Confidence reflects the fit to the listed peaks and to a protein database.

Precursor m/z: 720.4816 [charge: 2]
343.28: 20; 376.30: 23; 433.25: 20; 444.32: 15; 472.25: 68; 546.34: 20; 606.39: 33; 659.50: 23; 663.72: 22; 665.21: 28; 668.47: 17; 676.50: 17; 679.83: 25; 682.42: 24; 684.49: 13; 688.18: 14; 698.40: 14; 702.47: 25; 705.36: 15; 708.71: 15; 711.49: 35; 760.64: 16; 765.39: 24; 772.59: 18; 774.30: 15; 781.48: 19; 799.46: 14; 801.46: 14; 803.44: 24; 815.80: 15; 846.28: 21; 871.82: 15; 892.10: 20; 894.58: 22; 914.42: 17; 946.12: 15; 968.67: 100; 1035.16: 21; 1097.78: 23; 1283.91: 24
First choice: (+229.16)-LEPVLLLGK(+229.16)
Confidence: high, 99%
Modified residues: a TMT 6/10/11-plex tag on the N-terminus and a TMT 6/10/11-plex tag on K9; Elemental formula: C63[13C]8H124N12[15N]2O16; Mass error: -2.9 ppm; Bond coverage: 7 of 8; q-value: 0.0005; Peptide ends: one end was not made by the enzyme; Residues whose order the peaks leave open: P3-V4
Explained peaks:
- y7, 968.67
- b2, 472.25
- prec-18^2+, 711.49
- y8, 1097.78
- y4, 659.50
- y1, 376.30
- b6, 894.58
- b1, 343.28
- y2, 433.25
- y3, 546.34
- b5, 781.48
- y5, 772.59
- b4, 668.47
- a2, 444.32

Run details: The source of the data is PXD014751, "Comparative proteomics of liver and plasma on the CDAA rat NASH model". Taxon: Rattus norvegicus. Sample conditions: strain: Han Wistar (RjHan:WI); time: 12 weeks on diet; diet: CDAA and CSAA animals mixed in one TMT plex. The digest was prepared with trypsin. Acquisition details: instrument Orbitrap Fusion Lumos, fragmentation CID. Fragments were measured at unit resolution, so match them within 0.5 m/z.